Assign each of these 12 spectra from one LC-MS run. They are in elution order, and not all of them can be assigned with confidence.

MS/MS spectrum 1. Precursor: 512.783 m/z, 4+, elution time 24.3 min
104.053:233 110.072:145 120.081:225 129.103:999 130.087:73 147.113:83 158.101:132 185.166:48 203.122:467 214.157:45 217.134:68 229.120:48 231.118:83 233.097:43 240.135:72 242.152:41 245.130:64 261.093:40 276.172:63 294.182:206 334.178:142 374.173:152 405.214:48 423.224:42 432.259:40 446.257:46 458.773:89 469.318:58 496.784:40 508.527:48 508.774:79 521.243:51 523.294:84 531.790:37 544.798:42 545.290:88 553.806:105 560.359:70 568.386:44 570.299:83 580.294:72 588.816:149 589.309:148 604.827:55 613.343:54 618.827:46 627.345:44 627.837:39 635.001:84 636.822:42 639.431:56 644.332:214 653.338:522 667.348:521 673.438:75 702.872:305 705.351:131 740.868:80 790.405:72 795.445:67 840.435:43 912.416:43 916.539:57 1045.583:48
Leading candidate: KQLVVAHDTNFKPFEFK
Assignment confidence: 0.99
Alternative assignments: none found
Monoisotopic mass: 2047.0891 Da
Source protein: Glutamine ABC transporter, periplasmic glutamine-binding protein (glnH, Q72FV6)
Organism: Nitratidesulfovibrio vulgaris
Observed mass: 2047.103 Da
Residues the ladder does not order: K1-V4
Assigned peaks: 110.072 -> immonium H | 120.081 -> immonium F | 129.103 -> y1-H2O | 130.087 -> y1-NH3 | 147.113 -> y1 | 240.135 -> b2-NH3 | 276.172 -> y2-H2O | 294.182 -> y2 | 334.178 -> y5^2 | 374.173 -> int PFE | 405.214 -> y3-H2O | 423.224 -> y3 | 446.257 -> b8^2 | 469.318 -> b4 | 496.784 -> b9^2 | 508.527 -> precursor-NH3^4 | 508.774 -> precursor-NH3^4 M+1 | 521.243 -> int PFEF | 544.798 -> b10-H2O^2 | 545.290 -> b10-NH3^2 | 553.806 -> b10^2 | 568.386 -> b5 | 570.299 -> y4 | 618.827 -> b11-NH3^2 | 627.345 -> b11^2 | 636.822 -> y10^2 | 639.431 -> b6 | 667.348 -> y5 | 705.351 -> y11^2 | 740.868 -> y12^2 | 790.405 -> y13^2 | 795.445 -> y6

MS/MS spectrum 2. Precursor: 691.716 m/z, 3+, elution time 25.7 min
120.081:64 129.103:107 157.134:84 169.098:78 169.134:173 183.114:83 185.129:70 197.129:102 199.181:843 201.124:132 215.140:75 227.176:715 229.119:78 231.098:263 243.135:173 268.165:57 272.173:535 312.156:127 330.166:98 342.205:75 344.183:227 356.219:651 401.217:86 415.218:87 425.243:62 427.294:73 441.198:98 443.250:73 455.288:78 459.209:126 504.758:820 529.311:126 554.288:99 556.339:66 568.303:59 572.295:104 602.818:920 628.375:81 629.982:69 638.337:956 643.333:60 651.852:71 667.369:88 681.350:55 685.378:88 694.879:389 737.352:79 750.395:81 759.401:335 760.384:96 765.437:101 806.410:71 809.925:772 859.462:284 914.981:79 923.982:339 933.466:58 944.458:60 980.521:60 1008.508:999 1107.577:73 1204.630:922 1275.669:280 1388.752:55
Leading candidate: LIIDVDGARADEKVRPGAR with a sodium ion in place of a proton (+21.982 Da); the site is not settled
Assignment confidence: 0.40
Alternative assignments: none found
Observed mass: 2072.126 Da
Assigned peaks: 199.181 -> a2 | 227.176 -> b2 | 342.205 -> int IID | 427.294 -> a4 | 455.288 -> b4 | 556.339 -> y5 | 572.295 -> b11-H2O^2 | 750.395 -> b14-H2O^2 | 759.401 -> b14^2 | 760.384 -> y14^2 | 809.925 -> y15^2 | 914.981 -> y17-H2O^2 | 923.982 -> y17^2 | 980.521 -> y18^2

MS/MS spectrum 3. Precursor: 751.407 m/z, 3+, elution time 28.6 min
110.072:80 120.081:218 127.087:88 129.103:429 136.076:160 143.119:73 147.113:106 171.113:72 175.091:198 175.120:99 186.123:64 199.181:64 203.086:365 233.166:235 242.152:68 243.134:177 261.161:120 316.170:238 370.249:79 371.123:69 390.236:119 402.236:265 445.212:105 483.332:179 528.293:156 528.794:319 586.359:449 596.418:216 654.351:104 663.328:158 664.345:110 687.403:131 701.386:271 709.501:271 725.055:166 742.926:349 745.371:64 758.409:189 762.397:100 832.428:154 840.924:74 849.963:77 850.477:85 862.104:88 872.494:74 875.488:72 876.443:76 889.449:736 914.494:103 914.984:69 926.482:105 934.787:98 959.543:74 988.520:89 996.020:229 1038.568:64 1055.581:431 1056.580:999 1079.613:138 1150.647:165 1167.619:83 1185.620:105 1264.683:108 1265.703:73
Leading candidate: KAAVILIS[Dehydrated]DGEANVGMDPVTAAK
Assignment confidence: 0.40
Alternative assignments: KAAVILISD[Dehydrated]GEANVGMDPVTAAK, 0.30; KAAVILISDGE[Dehydrated]ANVGMDPVTAAK, 0.20
Source protein: OmpA family protein (DVU_1422, Q72C62)
Organism: Nitratidesulfovibrio vulgaris
Observed mass: 2251.199 Da
Assigned peaks for the first candidate: 127.087 -> b3-H2O^2 | 129.103 -> y1-H2O | 147.113 -> y1 | 233.166 -> b5-H2O^2 | 242.152 -> int AAV | 370.249 -> b4 | 371.123 -> int S[Dehydrated]DGE | 390.236 -> y4 | 483.332 -> b5 | 586.359 -> y6 | 596.418 -> b6 | 701.386 -> y7 | 709.501 -> b7 | 832.428 -> y8 | 876.443 -> y18-H2O^2 | 889.449 -> y9 | 988.520 -> y10 | 1079.613 -> b11 | 1150.647 -> b12

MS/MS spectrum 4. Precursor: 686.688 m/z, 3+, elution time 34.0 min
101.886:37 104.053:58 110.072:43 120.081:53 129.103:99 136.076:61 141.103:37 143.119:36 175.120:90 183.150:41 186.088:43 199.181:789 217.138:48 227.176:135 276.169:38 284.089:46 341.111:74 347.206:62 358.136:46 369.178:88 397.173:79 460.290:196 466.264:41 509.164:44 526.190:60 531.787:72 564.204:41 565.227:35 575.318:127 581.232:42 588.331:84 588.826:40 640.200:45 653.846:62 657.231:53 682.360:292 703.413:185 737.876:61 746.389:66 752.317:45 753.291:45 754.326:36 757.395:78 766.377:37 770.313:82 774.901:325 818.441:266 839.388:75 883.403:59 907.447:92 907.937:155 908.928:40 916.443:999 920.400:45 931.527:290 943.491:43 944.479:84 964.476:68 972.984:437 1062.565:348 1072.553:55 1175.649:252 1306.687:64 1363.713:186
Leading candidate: LIN[Ammonia-loss]GEGQGMLMLDKDLATR
Assignment confidence: 0.70
Alternative assignments: none found
Observed mass: 2057.042 Da
Assigned peaks: 104.053 -> immonium M | 175.120 -> y1 | 186.088 -> int GQ | 199.181 -> a2 | 227.176 -> b2 | 276.169 -> y2 | 284.089 -> int N[Ammonia-loss]GE | 341.111 -> int N[Ammonia-loss]GEG | 347.206 -> y3 | 397.173 -> int IN[Ammonia-loss]GE | 460.290 -> y4 | 466.264 -> y8^2 | 531.787 -> y9^2 | 575.318 -> y5 | 588.331 -> y10^2 | 653.846 -> y11^2 | 682.360 -> y12^2 | 703.413 -> y6 | 737.876 -> y13-NH3^2 | 746.389 -> y13^2 | 774.901 -> y14^2 | 818.441 -> y7 | 883.403 -> b9 | 907.937 -> y17-NH3^2 | 916.443 -> y17^2 | 931.527 -> y8 | 964.476 -> y18-NH3^2 | 972.984 -> y18^2 | 1062.565 -> y9 | 1175.649 -> y10 | 1306.687 -> y11 | 1363.713 -> y12

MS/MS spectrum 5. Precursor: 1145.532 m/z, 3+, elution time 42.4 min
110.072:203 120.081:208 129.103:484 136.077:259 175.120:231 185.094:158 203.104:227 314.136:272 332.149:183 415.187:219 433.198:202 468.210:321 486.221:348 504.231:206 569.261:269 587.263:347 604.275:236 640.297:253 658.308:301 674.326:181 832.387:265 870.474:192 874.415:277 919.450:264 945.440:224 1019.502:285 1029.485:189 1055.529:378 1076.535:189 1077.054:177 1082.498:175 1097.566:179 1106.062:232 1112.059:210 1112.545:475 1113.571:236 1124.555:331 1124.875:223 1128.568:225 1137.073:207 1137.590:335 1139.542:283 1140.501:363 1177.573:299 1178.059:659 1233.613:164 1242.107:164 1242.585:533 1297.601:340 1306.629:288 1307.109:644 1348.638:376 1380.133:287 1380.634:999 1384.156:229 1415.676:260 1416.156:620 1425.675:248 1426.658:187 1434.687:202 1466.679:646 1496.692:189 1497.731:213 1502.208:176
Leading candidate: TTETATAM[Oxidation]EQMN[Deamidated]ATVLEVAQSAGHAAENAENAR
Assignment confidence: 0.70
Alternative assignments: TTETATAM[Oxidation]EQ[Deamidated]MNATVLEVAQSAGHAAENAENAR, 0.15
Source protein: Methyl-accepting chemotaxis protein (DVU_2738, Q727W6)
Organism: Nitratidesulfovibrio vulgaris
Observed mass: 3433.574 Da
Assigned peaks for the first candidate: 110.072 -> immonium H | 175.120 -> y1 | 185.094 -> b2-H2O | 203.104 -> b2 | 314.136 -> b3-H2O | 332.149 -> b3 | 415.187 -> b4-H2O | 433.198 -> b4 | 486.221 -> b5-H2O | 504.231 -> b5 | 587.263 -> b6-H2O | 640.297 -> y13-H2O^2 | 658.308 -> b7-H2O | 674.326 -> y6 | 874.415 -> y8 | 919.450 -> y18^2 | 945.440 -> y9 | 1019.502 -> y20^2 | 1082.498 -> y10 | 1112.545 -> y22^2 | 1139.542 -> y11 | 1178.059 -> y23^2 | 1242.107 -> y24^2 | 1297.601 -> y13 | 1306.629 -> y25^2 | 1380.133 -> y26^2 | 1415.676 -> y27^2 | 1425.675 -> y14 | 1496.692 -> y15

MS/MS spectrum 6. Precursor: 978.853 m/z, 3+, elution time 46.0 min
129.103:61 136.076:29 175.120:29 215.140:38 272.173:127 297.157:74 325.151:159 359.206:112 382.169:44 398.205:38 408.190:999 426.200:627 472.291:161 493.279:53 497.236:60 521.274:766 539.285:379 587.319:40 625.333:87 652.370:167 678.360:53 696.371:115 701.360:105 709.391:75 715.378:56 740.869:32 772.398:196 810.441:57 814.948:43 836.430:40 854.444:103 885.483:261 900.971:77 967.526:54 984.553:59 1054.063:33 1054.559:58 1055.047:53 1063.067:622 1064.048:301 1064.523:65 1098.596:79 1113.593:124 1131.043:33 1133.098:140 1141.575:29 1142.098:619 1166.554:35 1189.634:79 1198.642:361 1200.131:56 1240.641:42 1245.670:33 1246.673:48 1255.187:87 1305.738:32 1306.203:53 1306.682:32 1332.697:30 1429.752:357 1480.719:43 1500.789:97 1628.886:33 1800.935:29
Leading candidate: GN[Ammonia-loss]GLTLLGTPAGVGDKAPSFNVLANDLSPR
Assignment confidence: 0.70
Alternative assignments: none found
Observed mass: 2933.537 Da
Assigned peaks: 175.120 -> y1 | 215.140 -> int LT | 272.173 -> y2 | 297.157 -> a4 | 325.151 -> b4 | 359.206 -> y3 | 398.205 -> a5 | 408.190 -> b5-H2O | 426.200 -> b5 | 472.291 -> y4 | 497.236 -> int PAGVGD | 521.274 -> b6-H2O | 539.285 -> b6 | 587.319 -> y5 | 652.370 -> b7 | 701.360 -> y6 | 709.391 -> b8 | 715.378 -> y13^2 | 772.398 -> y7 | 810.441 -> b9 | 814.948 -> y15^2 | 885.483 -> y8 | 900.971 -> y17^2 | 967.526 -> y9-NH3 | 984.553 -> y9 | 1054.063 -> y21-H2O^2 | 1054.559 -> y21-H2O^2 M+1 | 1063.067 -> y21^2 | 1098.596 -> y10 | 1113.593 -> y22^2 | 1133.098 -> y23-H2O^2 | 1142.098 -> y23^2 | 1189.634 -> y24-H2O^2 | 1198.642 -> y24^2 | 1245.670 -> y11 | 1246.673 -> y25-NH3^2 | 1255.187 -> y25^2 | 1306.682 -> b15 | 1332.697 -> y12 | 1429.752 -> y13 | 1500.789 -> y14 | 1628.886 -> y15 | 1800.935 -> y17

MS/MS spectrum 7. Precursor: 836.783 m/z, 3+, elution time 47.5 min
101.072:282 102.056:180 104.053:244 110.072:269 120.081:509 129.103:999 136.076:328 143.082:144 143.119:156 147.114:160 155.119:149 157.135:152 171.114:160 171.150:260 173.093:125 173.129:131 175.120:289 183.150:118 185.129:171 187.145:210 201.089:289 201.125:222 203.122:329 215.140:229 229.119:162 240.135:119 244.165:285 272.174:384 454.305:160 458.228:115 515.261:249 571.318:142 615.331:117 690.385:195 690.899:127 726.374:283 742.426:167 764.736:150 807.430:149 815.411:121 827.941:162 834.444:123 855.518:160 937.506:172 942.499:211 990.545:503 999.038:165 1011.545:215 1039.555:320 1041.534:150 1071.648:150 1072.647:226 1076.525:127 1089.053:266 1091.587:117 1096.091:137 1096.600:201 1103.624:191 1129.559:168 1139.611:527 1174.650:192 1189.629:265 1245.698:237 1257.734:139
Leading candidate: VMSLGFFLPDPEQAVIWRGPVK and a sodium ion in place of a proton (+21.982 Da), position not fixed by the fragments
Assignment confidence: 0.40
Alternative assignments: none found
Observed mass: 2507.327 Da
Assigned peaks: 101.072 -> immonium Q | 102.056 -> immonium E | 104.053 -> immonium M | 120.081 -> immonium F | 129.103 -> y1-H2O | 147.114 -> y1 | 203.122 -> a2 | 807.430 -> y14^2 | 855.518 -> y7 | 937.506 -> y16^2 | 1039.555 -> y18^2 | 1096.091 -> y19^2 | 1096.600 -> y19^2 M+1 | 1139.611 -> y20^2

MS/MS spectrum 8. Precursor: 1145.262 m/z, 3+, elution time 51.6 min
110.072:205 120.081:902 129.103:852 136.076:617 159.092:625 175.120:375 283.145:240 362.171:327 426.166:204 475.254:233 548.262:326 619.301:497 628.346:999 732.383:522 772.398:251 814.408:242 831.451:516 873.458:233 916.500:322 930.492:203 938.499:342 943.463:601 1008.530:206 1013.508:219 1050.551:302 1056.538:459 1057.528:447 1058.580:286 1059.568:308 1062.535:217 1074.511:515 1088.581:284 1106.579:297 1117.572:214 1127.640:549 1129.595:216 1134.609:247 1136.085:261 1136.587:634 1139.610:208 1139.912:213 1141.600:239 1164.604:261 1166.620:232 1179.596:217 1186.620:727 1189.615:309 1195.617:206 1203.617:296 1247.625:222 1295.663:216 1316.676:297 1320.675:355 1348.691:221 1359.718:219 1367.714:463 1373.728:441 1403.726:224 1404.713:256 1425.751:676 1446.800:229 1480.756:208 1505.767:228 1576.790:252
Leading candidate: VDFLQ[Deamidated]AYVKPFHEIGIATSLFIEADPDQIR
Assignment confidence: 0.35
Alternative assignments: VDFLQAYVKPFHEIGIATSLFIEADPDQIR with an M+1 precursor, 0.05
Observed mass: 3432.764 Da
Assigned peaks for the first candidate: 110.072 -> immonium H | 120.081 -> immonium F | 136.076 -> immonium Y | 175.120 -> y1 | 362.171 -> b3 | 475.254 -> b4 | 628.346 -> y5 | 814.408 -> y7 | 873.458 -> b15^2 | 943.463 -> y8 | 1050.551 -> b19-H2O^2 | 1056.538 -> y9 | 1059.568 -> b19^2 | 1136.587 -> y20^2 | 1189.615 -> b21^2 | 1203.617 -> y10 | 1316.676 -> y11 | 1403.726 -> y12

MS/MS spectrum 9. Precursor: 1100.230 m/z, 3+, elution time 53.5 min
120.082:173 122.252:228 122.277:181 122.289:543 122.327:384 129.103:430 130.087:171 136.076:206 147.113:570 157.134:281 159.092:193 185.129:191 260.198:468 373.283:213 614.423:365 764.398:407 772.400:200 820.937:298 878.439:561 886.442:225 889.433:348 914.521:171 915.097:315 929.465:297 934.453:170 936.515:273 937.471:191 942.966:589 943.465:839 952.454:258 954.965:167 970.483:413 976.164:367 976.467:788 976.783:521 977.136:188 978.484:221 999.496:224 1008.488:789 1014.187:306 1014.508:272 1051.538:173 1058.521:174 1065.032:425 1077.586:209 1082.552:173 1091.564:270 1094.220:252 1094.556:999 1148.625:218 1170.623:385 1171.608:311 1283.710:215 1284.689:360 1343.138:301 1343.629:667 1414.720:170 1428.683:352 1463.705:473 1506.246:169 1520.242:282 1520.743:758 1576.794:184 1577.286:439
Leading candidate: ALSEEKRDELLNEIDEMIAYGQDGIALIK plus a sodium ion in place of a proton (+21.982 Da), site not determined
Assignment confidence: 0.90
Alternative assignments: none found
Source protein: F420-non-reducing hydrogenase subunit alpha (vhuA, Q6LWL5)
Organism: Methanococcus maripaludis
Observed mass: 3297.668 Da
Assigned peaks: 129.103 -> y1-H2O | 130.087 -> y1-NH3 | 136.076 -> immonium Y | 147.113 -> y1 | 157.134 -> a2 | 185.129 -> b2 | 260.198 -> y2 | 373.283 -> y3 | 614.423 -> y6 | 764.398 -> b13^2 | 772.400 -> y14^2 | 820.937 -> b14^2 | 878.439 -> b15^2 | 886.442 -> y16^2 | 929.465 -> b8 | 934.453 -> b16-NH3^2 | 936.515 -> y9 | 942.966 -> b16^2 | 943.465 -> b16^2 M+1 | 999.496 -> b17-H2O^2 | 1008.488 -> b17^2 | 1058.521 -> b9 | 1065.032 -> b18^2 | 1082.552 -> y10-NH3 | 1091.564 -> b19-H2O^2 | 1094.220 -> precursor-H2O^3 | 1094.556 -> precursor-NH3^3 | 1170.623 -> y11 | 1171.608 -> b10 | 1283.710 -> y12 | 1284.689 -> b11 | 1343.138 -> b23^2 | 1343.629 -> b23^2 M+1 | 1414.720 -> y13 | 1463.705 -> b26^2 | 1520.242 -> b27^2 | 1520.743 -> b27^2 M+1 | 1576.794 -> b28^2 | 1577.286 -> b28^2 M+1

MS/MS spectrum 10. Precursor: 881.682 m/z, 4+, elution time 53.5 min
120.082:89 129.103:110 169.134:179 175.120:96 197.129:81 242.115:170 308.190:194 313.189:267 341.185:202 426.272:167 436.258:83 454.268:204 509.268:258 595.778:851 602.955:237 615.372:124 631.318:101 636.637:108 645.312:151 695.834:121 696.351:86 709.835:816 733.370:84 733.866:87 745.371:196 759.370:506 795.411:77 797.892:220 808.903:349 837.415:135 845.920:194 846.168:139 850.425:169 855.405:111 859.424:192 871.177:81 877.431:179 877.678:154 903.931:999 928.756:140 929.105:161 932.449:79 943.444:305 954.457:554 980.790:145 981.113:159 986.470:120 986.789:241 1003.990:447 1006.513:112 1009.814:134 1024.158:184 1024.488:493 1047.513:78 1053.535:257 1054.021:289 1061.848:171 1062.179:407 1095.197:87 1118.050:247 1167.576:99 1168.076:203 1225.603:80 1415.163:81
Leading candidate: SGPVLLEPIMDVEVVTPDEYLGDVMGDLNGRR with a potassium ion in place of a proton (+37.956 Da); the site is not settled
Assignment confidence: 0.90
Alternative assignments: none found
Source protein: Elongation factor G (fusA, Q72CI3)
Organism: Nitratidesulfovibrio vulgaris
Observed mass: 3522.699 Da
Assigned peaks: 175.120 -> y1 | 242.115 -> b3 | 308.190 -> y5^2 | 313.189 -> a4 | 341.185 -> b4 | 426.272 -> a5 | 436.258 -> b5-H2O | 454.268 -> b5 | 509.268 -> y9^2 | 602.955 -> y16^3 | 615.372 -> y5 | 636.637 -> y17^3 | 733.370 -> y13^2 | 733.866 -> y13^2 M+1 | 797.892 -> y14^2 | 855.405 -> y15^2 | 877.431 -> precursor-NH3^4 | 877.678 -> precursor-NH3^4 M+1 | 903.931 -> y16^2 | 954.457 -> y17^2 | 1003.990 -> y18^2 | 1024.158 -> y27^3 | 1024.488 -> y27^3 M+1 | 1061.848 -> y28^3 | 1062.179 -> y28^3 M+1 | 1118.050 -> y20^2 | 1167.576 -> y21^2 | 1168.076 -> y21^2 M+1

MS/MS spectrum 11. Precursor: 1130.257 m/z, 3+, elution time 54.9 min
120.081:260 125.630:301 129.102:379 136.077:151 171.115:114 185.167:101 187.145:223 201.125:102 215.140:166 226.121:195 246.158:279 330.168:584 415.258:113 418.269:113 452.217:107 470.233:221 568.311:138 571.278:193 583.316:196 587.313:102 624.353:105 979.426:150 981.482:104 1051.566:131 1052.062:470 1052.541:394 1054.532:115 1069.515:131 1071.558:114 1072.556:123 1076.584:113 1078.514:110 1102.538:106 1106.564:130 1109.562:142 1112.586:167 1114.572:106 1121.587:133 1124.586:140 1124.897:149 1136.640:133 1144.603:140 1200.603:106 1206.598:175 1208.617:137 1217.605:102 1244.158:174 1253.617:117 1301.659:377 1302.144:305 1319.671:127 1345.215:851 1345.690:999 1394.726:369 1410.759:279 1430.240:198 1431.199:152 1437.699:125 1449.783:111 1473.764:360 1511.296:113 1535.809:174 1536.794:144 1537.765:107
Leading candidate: TLDISAVSN[Deamidated]AQAIADEVEKILKVSEDDDTAVK
Assignment confidence: 0.80
Alternative assignments: TLDISAVSNAQ[Deamidated]AIADEVEKILKVSEDDDTAVK, 0.05
Source protein: Methyl-coenzyme M reductase subunit beta (mcrB, Q6LWZ9)
Organism: Methanococcus maripaludis
Observed mass: 3387.749 Da
Assigned peaks for the first candidate: 129.102 -> y1-H2O | 187.145 -> a2 | 201.125 -> y4-NH3^2 | 215.140 -> b2 | 330.168 -> b3 | 418.269 -> y4 | 583.316 -> b6-H2O | 979.426 -> y9 | 1052.541 -> y19^2 | 1078.514 -> y10 | 1124.586 -> precursor-NH3^3 | 1144.603 -> y21^2 | 1206.598 -> y11 | 1208.617 -> y22^2 | 1244.158 -> y23^2 | 1301.659 -> y24^2 | 1319.671 -> y12 | 1394.726 -> y26^2 | 1430.240 -> y27^2 | 1473.764 -> y28^2 | 1536.794 -> b29^2

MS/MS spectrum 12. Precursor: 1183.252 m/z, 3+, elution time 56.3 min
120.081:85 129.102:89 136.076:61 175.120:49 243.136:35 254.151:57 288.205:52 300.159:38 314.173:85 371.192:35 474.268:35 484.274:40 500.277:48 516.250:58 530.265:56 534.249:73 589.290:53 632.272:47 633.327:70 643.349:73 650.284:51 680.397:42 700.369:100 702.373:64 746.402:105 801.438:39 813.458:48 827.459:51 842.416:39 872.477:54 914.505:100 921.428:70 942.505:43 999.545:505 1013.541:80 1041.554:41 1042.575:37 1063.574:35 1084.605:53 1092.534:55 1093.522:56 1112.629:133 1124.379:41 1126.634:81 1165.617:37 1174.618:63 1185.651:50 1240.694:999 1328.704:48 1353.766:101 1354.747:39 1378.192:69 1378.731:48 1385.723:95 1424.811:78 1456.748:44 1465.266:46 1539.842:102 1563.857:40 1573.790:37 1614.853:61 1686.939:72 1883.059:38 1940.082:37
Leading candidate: AFTSSSSPGVSLMQEAISYM[Oxidation]AGSELPGVIVNMNR with an M+1 precursor
Assignment confidence: 0.50
Alternative assignments: AFTSSSSPGVSLM[Oxidation]QEAISYMAGSELPGVIVNMNR with an M+1 precursor, 0.35
Source protein: Pyruvate flavodoxin/ferredoxin oxidoreductase, thiamine diP-binding domain protein (DVU_3349, Q725S5)
Organism: Nitratidesulfovibrio vulgaris
Observed mass: 3546.734 Da (M+1 peak)
Assigned peaks for the first candidate: 120.081 -> immonium F | 136.076 -> immonium Y | 175.120 -> y1 | 254.151 -> int PGV | 314.173 -> int EAI | 500.277 -> y9^2 | 534.249 -> y4 | 650.284 -> b7-H2O | 746.402 -> y6 | 921.428 -> b10 | 999.545 -> y9 | 1112.629 -> y10 | 1328.704 -> y12 | 1385.723 -> y13

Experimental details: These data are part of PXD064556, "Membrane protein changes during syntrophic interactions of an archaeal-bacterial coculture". Organisms in this study: Nitratidesulfovibrio vulgaris str. Hildenborough and Methanococcus maripaludis S2. The study examines how membrane proteins change when the methanogenic archaeon Methanococcus maripaludis grows in syntrophic coculture with the bacterium Desulfovibrio vulgaris. Monocultures of each partner and cocultures were grown anaerobically in CCMA medium to stationary phase, in 5 biological replicates each, and analysed by label-free proteomics. Sample conditions: material: whole cells; medium: CCMA medium, anaerobic, 37 °C; time: stationary phase. enzyme=trypsin. Setup: Orbitrap Exploris 480, HCD.